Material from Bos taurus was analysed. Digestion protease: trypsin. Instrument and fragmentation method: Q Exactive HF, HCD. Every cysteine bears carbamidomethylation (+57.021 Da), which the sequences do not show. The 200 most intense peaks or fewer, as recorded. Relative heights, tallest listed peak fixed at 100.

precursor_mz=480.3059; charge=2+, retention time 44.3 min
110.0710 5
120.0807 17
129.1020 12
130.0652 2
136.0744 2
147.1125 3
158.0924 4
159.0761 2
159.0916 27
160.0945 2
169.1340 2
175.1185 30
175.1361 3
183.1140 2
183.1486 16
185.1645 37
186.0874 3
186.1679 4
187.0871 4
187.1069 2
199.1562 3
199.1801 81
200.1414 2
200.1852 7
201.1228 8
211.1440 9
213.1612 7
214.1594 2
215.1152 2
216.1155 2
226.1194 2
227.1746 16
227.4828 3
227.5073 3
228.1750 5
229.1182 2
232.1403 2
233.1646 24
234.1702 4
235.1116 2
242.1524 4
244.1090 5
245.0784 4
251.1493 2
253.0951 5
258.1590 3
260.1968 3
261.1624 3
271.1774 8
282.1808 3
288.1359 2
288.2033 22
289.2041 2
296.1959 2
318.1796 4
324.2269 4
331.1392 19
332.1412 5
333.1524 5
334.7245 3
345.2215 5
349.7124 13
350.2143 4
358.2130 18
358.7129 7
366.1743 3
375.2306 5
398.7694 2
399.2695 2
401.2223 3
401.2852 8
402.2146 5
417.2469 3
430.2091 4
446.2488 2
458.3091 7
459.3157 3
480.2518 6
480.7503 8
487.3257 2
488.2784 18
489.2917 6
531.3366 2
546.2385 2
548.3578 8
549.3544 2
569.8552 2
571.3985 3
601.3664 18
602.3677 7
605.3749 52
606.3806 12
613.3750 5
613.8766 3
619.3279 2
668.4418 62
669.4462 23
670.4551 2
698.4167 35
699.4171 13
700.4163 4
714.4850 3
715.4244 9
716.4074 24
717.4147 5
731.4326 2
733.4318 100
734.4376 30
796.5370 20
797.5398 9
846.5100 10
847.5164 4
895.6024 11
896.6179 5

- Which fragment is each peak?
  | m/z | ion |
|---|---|
| 175.1185 | y1 +R |
| 288.2033 | y2 +L |
| 401.2852 | y3 +I |
| 548.3578 | y4 +F |
| 605.3749 | y5 +G |
| 733.4318 | y6 +Q |
| 846.5100 | y7 +I |
| 227.1746 | b2 +LI |
| 158.0924 | y1-NH3 |
| 271.1774 | y2-NH3 |
| 716.4074 | y6-NH3 |
| 199.1801 | a2 |
| 186.0874 | internal QG |
| 318.1796 | internal GFI |
| 333.1524 | internal QGF |
| 120.0807 | imm(F) |
| 200.1852 | a2 isotope |
| 289.2041 | y2 isotope |
| 606.3806 | y5 isotope |
| 717.4147 | y6-NH3 isotope |
| 734.4376 | y6 isotope |
| 847.5164 | y7 isotope |

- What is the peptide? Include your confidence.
  LIQGFILR
Estimated probability: 99%
Alternatives: none close
Probable second peptide in the scan: FIPLAELR, 2+, precursor 479.79. Ions: b3 358.2130, y3 417.2469, y4 488.2784, y5 601.3664, y6 698.4167